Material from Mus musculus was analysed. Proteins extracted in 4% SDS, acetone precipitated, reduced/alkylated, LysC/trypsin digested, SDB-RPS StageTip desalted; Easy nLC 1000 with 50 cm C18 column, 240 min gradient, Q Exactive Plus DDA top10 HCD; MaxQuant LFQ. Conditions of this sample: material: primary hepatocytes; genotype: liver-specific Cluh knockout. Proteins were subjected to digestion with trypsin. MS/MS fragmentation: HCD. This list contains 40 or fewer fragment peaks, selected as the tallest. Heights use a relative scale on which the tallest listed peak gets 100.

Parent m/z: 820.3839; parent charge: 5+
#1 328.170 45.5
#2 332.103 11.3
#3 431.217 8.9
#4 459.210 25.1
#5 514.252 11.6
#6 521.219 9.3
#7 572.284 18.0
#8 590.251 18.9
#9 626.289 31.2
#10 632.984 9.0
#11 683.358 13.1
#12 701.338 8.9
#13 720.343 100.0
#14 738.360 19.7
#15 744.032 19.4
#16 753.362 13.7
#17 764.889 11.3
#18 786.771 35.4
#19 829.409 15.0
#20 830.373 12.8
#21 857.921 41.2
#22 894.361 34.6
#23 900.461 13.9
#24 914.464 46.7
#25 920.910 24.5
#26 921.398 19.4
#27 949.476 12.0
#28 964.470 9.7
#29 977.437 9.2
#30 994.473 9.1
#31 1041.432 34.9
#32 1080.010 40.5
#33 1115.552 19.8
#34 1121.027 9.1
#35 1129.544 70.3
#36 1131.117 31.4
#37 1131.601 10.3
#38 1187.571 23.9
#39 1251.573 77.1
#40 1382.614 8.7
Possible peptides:
* TRAFITHSGSHGIYEGIC[Carbamidomethyl]NGVPMVMMPLFGDQM[Oxidation]DNAK (confidence 90%)
Calculated mass: 4096.8726 Da
Mass error: +2.6 ppm
Bonds covered: 13 of 36
Precursor neutral mass: 4096.883 Da
Order taken from the database: T1-I13, P22-M25, P27-L28, G30-K37
Identified fragments:
mz,ion
720.343,b20+++
1251.573,y11
1129.544,b21++
914.464,b17++
328.170,int(VPM)
857.921,b16++
1080.010,b20++
1041.432,y9
894.361,y8
626.289,y11++
459.210,int(PMVM)
920.910,y16++
1187.571,y11-CH4SO
590.251,int(PMVMM)
572.284,b16+++
829.409,b15++
753.362,b21+++
683.358,b13++
764.889,b14++
332.103,int(C[Carbamidomethyl]NG)
521.219,y9++
977.437,y9-CH4SO
994.473,b18++
1121.027,b21-NH3++
701.338,b19+++
1382.614,y12